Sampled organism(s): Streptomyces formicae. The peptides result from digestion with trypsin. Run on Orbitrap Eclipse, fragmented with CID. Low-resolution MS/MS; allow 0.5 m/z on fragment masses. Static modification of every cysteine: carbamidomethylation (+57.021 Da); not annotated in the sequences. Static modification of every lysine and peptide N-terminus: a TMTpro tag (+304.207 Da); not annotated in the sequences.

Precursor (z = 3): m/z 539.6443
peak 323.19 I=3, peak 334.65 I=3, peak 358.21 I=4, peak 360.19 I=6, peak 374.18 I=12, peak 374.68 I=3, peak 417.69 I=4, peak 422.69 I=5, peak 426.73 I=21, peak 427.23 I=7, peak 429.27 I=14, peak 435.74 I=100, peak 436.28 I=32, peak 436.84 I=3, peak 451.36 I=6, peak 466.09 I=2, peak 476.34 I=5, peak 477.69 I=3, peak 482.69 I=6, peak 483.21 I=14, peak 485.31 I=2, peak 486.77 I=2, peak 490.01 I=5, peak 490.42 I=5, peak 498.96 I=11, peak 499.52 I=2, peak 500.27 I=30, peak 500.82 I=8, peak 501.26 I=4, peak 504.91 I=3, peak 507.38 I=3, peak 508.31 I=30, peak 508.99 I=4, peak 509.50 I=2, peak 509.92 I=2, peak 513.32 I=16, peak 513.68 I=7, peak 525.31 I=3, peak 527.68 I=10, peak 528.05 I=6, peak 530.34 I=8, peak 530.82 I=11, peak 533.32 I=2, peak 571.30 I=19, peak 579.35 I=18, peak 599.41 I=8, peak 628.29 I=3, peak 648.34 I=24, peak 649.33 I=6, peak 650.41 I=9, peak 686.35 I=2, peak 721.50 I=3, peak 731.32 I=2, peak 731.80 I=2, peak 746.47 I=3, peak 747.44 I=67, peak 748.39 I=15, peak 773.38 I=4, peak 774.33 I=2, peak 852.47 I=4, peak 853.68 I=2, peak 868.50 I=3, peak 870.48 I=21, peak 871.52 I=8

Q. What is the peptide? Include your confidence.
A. VEDVPSSPTLIR (very high, 99%)

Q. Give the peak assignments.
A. y8^2 at 435.74 | b4 at 747.44 | b3 at 648.34 | y8-H2O^2 at 426.73 | y8 at 870.48 | b4 isotope at 748.39 | y5 at 599.41 | y8 isotope at 871.52 | b3 isotope at 649.33 | y7 at 773.38 | y6 at 686.35 | b2 at 533.32 | y7 isotope at 774.33

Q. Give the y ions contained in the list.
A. y5, y6, y7 and y8.

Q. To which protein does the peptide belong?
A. Putative two-component system response regulator (KY5_5036c, A0A291QEZ7), residues 204 to 215 (other genes whose proteins hold it: 1).

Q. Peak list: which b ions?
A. b2, b3 and b4.

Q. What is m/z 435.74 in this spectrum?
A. That's y8^2 at m/z 435.74, in other words the last 8 residues (PSSPTLIR), charge 2+.